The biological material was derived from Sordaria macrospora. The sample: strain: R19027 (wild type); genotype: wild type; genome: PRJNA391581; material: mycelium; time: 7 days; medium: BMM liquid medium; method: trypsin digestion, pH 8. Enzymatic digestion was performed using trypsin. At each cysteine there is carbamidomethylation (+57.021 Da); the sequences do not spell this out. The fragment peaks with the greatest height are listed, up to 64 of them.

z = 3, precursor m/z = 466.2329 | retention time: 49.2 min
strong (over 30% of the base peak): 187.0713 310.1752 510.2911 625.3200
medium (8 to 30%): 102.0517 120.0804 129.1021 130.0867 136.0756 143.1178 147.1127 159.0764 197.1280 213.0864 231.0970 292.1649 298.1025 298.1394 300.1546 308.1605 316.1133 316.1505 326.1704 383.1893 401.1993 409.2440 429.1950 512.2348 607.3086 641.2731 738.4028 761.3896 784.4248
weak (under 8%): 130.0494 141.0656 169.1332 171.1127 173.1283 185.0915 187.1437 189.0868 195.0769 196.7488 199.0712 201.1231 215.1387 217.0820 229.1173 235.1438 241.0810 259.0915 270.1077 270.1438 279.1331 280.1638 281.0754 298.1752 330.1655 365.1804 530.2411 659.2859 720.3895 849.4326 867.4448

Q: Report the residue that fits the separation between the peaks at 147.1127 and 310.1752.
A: Delta = 163.0625; match: tyrosine (Y) (residue mass 163.0633).

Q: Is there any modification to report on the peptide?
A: No reportable modification.

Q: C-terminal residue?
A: Lysine (K)

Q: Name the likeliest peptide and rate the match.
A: ETIGEEIDTVYK - 99%

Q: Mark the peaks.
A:
147.11: y1
310.18: y2
409.24: y3
510.29: y4
625.32: y5
738.40: y6
867.44: y7
231.10: b2
401.20: b4
530.24: b5
659.29: b6
129.10: y1-H2O
130.09: y1-NH3
292.16: y2-H2O
607.31: y5-H2O
720.39: y6-H2O
849.43: y7-H2O
213.09: b2-H2O
326.17: b3-H2O
383.19: b4-H2O
512.23: b5-H2O
641.27: b6-H2O
143.12: internal IG-CO
159.08: internal GE-CO
171.11: internal IG
173.13: internal TV-CO
187.07: internal GE
187.14: internal TI-CO
189.09: internal DT-CO
197.13: internal TI-H2O
199.07: internal DT-H2O
201.12: internal TV
215.14: internal TI
217.08: internal DT
229.12: internal ID
241.08: internal EE-H2O
259.09: internal EE
298.10: internal GEE-H2O
298.14: internal DTV-H2O
300.15: internal IGE
316.11: internal GEE
316.15: internal DTV
330.17: internal IDT
429.20: internal IGEE
136.08: imm. Y